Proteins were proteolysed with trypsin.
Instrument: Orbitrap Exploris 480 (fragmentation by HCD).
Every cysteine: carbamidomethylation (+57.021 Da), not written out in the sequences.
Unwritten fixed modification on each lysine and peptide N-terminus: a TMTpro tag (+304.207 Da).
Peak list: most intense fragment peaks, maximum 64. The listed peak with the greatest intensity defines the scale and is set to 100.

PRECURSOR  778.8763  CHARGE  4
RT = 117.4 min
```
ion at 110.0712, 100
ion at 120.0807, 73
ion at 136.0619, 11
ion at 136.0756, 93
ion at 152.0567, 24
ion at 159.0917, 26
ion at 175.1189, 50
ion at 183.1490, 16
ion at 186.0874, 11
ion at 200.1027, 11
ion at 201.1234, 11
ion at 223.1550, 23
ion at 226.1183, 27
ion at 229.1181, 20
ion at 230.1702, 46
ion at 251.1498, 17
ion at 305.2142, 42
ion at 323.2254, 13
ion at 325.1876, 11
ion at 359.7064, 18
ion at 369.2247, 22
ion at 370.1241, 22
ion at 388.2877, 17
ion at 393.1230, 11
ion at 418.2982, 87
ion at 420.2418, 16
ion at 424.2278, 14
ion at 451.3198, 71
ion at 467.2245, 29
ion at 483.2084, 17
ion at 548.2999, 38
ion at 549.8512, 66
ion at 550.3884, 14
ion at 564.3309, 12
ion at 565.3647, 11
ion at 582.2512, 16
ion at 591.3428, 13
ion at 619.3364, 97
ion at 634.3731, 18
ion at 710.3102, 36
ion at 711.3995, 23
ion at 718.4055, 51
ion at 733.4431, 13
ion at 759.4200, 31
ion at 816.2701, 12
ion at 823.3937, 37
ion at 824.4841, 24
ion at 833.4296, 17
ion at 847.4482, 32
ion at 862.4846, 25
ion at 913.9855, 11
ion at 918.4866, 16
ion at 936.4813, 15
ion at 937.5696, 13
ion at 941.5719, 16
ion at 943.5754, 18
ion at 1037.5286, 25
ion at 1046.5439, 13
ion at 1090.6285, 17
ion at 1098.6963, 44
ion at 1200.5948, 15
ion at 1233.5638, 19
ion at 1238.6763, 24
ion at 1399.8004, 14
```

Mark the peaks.
y_1 +R 175.12, y_3 +YE 467.22, y_4 +D 582.25, y_5 +Q 710.31, y_6 +L 823.39, y_7 +L 936.48, y_8 +T 1037.53, y_9 +Y 1200.59, b_1 +D 420.24, b_2 +Q 548.30, b_3 +A 619.34, b_4 +V 718.41, b_5 +E 847.45, b_6 +A 918.49, b_7 +Q 1046.54, a_3 591.34, imm(Y) 136.08, whole tag 305.21

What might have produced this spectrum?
{"DQAVEAQACYSLGNTYTLLQDYER": "99%"}

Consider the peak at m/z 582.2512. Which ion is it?
m/z 582.2512 is due to y_4, that is, the last 4 residues (DYER), charge 1+.

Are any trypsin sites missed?
Count: 0.